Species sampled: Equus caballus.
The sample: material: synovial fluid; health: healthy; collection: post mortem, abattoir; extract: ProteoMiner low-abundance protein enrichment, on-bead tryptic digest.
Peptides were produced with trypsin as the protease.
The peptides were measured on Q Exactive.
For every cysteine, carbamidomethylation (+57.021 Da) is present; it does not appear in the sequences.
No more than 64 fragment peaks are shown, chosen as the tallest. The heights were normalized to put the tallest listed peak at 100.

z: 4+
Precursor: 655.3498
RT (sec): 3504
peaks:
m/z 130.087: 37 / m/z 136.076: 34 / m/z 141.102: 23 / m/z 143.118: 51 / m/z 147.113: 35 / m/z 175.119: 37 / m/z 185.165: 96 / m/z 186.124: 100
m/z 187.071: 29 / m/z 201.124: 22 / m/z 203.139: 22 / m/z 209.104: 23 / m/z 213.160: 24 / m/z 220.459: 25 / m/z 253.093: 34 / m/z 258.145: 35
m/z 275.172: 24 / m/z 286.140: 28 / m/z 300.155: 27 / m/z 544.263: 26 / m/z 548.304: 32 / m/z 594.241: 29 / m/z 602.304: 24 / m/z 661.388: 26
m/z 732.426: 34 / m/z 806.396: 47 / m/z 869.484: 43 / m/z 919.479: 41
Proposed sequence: VIHDHFGIVEGLMTTVHAITATQK (prob. 90%)
Mods: none
Elemental formula: C117H188N32O34S
Error: +0.6 ppm
Share of listed intensity explained: 66%
Order not shown by the fragments: V1-I2, H3-H5, F6-G7, V9-V16, T20-T22
Interpreted peaks: 147.113 = y1 | 275.172 = y2 | 548.304 = y5 | 661.388 = y6 | 732.426 = y7 | 869.484 = y8 | 213.160 = b2 | 602.304 = b5 | 806.396 = b7 | 919.479 = b8 | 130.087 = y1-NH3 | 258.145 = y2-NH3 | 185.165 = a2 | 187.071 = internal-EG | 201.124 = internal-TV | 209.104 = internal-HA | 253.093 = internal-HD | 286.140 = internal-VEG | 300.155 = internal-EGL